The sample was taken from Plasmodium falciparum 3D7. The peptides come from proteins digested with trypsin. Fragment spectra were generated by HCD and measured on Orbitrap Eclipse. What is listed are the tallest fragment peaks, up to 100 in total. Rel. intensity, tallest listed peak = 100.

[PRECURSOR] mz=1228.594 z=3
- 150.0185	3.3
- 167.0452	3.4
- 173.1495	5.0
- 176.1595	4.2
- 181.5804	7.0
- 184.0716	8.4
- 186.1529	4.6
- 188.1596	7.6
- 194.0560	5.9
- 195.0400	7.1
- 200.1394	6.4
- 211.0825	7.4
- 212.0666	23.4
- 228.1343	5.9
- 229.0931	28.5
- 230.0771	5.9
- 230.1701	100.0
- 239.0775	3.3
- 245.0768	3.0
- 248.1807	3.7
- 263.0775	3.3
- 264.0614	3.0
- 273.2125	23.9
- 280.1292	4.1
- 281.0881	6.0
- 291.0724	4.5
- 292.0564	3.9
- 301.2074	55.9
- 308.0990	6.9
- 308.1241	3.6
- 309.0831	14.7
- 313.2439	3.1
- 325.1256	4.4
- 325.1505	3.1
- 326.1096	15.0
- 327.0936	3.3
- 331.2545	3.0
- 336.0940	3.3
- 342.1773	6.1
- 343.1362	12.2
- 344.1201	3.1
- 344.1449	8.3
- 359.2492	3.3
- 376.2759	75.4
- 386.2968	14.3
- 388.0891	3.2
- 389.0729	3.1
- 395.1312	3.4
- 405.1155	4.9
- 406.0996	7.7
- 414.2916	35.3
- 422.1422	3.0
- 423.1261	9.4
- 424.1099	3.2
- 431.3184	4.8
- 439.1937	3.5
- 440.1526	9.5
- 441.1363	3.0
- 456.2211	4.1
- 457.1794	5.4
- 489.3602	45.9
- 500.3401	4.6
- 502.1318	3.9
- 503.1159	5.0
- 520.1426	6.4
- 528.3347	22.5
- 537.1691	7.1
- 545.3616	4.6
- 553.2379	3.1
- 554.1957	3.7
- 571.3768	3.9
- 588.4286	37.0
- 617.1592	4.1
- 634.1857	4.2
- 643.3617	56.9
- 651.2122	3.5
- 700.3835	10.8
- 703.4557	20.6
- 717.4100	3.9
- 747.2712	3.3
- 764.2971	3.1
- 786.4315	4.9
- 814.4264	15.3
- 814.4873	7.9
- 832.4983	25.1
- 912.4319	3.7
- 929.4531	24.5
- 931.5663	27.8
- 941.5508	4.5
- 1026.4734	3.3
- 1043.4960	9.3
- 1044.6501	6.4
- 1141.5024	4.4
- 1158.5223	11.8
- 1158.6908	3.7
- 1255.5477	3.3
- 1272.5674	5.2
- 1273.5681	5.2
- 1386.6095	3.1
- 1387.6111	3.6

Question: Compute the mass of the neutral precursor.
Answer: 3682.760 Da; that is (m/z − 1.00728) times 3.

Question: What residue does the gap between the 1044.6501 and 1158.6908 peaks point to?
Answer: Peak-to-peak difference 114.0407; matches asparagine (N), residue mass 114.0429.

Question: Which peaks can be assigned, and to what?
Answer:
376.2759 y1 +K[+229.1629]
489.3602 y2 +L
588.4286 y3 +V
703.4557 y4 +D
832.4983 y5 +E
931.5663 y6 +V
1044.6501 y7 +I
1158.6908 y8 +N
301.2074 b1 +[+229.1629]-A
414.2916 b2 +I
528.3347 b3 +N
643.3617 b4 +D
700.3835 b5 +G
814.4264 b6 +N
929.4531 b7 +D
1043.4960 b8 +N
1158.5223 b9 +D
1272.5674 b10 +N
1386.6095 b11 +N
359.2492 y1-NH3
814.4873 y5-H2O
912.4319 b7-NH3
1026.4734 b8-NH3
1141.5024 b9-NH3
1255.5477 b10-NH3
273.2125 a1
386.2968 a2
500.3401 a3
786.4315 a6
200.1394 IN-CO internal
228.1343 IN internal
229.0931 NN internal
230.0771 ND internal
245.0768 ED internal
342.1773 NNI internal
343.1362 NNN internal
344.1201 NDN internal
344.1449 VED internal
456.2211 NNNI internal
457.1794 NNNN internal
230.1701 whole tag
1273.5681 b10 M+1
1387.6111 b11 M+1

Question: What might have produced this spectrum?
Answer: [+229.1629]-AINDGNDNDNNNNNNINNNNNNIVEDVLK[+229.1629]
Probability correct: 0.99

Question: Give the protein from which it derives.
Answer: 26S proteasome regulatory subunit RPN2, putative (PF3D7_1466300, Q8IKH3), residues 414 to 442.

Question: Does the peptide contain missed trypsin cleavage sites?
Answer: None were missed.

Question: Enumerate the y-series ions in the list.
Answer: y1, y2, y3, y4, y5, y6, y7 and y8.